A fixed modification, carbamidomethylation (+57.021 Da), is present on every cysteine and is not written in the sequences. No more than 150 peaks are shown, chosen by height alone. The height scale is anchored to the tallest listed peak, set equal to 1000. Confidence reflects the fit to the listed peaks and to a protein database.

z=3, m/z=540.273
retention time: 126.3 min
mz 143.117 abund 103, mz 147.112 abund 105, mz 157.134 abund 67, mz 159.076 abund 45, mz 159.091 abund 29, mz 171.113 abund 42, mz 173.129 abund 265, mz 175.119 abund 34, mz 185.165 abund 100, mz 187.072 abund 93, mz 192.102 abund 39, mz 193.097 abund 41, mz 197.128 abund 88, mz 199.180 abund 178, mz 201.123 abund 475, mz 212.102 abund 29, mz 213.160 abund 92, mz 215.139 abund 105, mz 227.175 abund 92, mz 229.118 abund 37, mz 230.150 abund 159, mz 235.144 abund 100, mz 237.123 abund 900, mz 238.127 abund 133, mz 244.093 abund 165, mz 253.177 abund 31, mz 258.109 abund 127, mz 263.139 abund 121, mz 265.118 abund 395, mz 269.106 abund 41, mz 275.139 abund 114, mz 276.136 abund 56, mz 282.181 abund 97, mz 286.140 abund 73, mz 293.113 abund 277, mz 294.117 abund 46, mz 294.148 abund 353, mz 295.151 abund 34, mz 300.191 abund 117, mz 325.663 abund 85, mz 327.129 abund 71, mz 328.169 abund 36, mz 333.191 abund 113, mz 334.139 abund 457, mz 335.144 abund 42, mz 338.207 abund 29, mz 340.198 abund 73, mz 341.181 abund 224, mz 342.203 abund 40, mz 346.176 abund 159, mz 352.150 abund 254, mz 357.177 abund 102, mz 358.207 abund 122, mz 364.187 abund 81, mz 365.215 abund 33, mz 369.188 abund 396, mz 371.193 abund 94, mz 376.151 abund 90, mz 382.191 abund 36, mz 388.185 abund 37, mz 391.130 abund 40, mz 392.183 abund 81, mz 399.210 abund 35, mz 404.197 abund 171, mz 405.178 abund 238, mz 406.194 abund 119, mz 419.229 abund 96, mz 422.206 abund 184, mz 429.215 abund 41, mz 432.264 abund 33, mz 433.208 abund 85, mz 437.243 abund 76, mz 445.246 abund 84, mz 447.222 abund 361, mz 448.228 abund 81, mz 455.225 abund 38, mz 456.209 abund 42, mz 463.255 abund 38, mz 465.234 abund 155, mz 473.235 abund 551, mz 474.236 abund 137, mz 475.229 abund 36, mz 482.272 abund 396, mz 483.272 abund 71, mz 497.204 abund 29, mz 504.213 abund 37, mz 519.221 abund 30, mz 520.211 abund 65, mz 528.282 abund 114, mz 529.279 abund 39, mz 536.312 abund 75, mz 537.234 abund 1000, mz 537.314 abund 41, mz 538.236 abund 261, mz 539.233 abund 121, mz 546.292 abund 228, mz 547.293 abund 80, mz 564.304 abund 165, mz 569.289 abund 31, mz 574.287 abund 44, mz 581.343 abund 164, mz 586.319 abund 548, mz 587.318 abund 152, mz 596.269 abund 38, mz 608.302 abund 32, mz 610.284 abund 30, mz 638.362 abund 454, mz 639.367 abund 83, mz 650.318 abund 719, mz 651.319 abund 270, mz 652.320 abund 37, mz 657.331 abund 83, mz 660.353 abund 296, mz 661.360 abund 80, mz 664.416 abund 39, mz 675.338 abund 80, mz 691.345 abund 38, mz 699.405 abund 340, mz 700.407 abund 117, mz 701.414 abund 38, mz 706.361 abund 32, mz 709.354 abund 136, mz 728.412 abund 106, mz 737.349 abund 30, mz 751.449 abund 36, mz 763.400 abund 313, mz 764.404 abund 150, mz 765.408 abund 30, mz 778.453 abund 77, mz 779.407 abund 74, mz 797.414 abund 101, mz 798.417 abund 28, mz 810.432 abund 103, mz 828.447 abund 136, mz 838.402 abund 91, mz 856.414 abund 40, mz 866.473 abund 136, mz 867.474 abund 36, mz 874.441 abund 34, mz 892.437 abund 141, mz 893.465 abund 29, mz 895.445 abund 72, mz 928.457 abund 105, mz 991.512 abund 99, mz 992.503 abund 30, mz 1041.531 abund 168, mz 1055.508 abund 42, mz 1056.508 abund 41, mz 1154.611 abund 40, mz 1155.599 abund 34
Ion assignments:
| m/z | ion |
|---|---|
| 147.11 | y(1) |
| 294.15 | y(2) |
| 422.21 | y(3) |
| 537.23 | y(4) |
| 650.32 | y(5) |
| 325.66 | y(5)^2 |
| 763.40 | y(6) |
| 892.44 | y(7) |
| 1055.51 | y(8) |
| 265.12 | b(2) |
| 352.15 | b(3) |
| 465.23 | b(4) |
| 564.30 | b(5) |
| 856.41 | b(7) |
| 230.15 | y(2)-CH4SO |
| 276.14 | y(2)-H2O |
| 358.21 | y(3)-CH4SO |
| 404.20 | y(3)-H2O |
| 405.18 | y(3)-NH3 |
| 473.24 | y(4)-CH4SO |
| 519.22 | y(4)-H2O |
| 520.21 | y(4)-NH3 |
| 586.32 | y(5)-CH4SO |
| 699.41 | y(6)-CH4SO |
| 828.45 | y(7)-CH4SO |
| 874.44 | y(7)-H2O |
| 991.51 | y(8)-CH4SO |
| 334.14 | b(3)-H2O |
| 447.22 | b(4)-H2O |
| 546.29 | b(5)-H2O |
| 709.35 | b(6)-H2O |
| 838.40 | b(7)-H2O |
| 237.12 | a(2) |
| 536.31 | a(5) |
| 282.18 | internal SIV-H2O |
| 300.19 | internal SIV |
| 342.20 | internal LID |
| 346.18 | internal YSI-H2O |
| 357.18 | internal IDQ |
| 364.19 | internal YSI |
| 388.19 | internal YEL-H2O |
| 391.13 | internal DQM[Oxidation] |
| 392.18 | internal VYE |
| 406.19 | internal YEL |
| 463.26 | internal YSIV |
| 504.21 | internal IDQM[Oxidation] |
| 238.13 | a(2) M+1 |
| 295.15 | y(2) M+1 |
| 335.14 | b(3)-H2O M+1 |
| 448.23 | b(4)-H2O M+1 |
| 474.24 | y(4)-CH4SO M+1 |
| 537.31 | a(5) M+1 |
| 538.24 | y(4) M+1 |
| 547.29 | b(5)-H2O M+1 |
| 587.32 | y(5)-CH4SO M+1 |
| 651.32 | y(5) M+1 |
| 652.32 | y(5) M+2 |
| 700.41 | y(6)-CH4SO M+1 |
| 701.41 | y(6)-CH4SO M+2 |
| 764.40 | y(6) M+1 |
| 765.41 | y(6) M+2 |
| 1056.51 | y(8) M+1 |
Rank 1: TYSIVYELIDQM[Oxidation]K
P(correct): 0.99
Alternatives: none
Modifications: oxidation on M12
Formula: C73H115N15O24S
Monoisotopic mass: 1617.7960 Da
Share of listed intensity explained: 58%
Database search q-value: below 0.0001
Protein: Translation initiation factor IF-2 (infB, Q6MMS6)
Position in protein: 848-860
Protein's organism: Bdellovibrio bacteriovorus
Neutral mass: 1617.797 Da

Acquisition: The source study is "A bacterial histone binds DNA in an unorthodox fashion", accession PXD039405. Experimental condition: organism: Bdellovibrio bacteriovorus; material: cells; extract: whole cell extract; method: Q Exactive, HCD, 120 min gradient. Proteins were cut into peptides with trypsin. Fragmentation technique: HCD.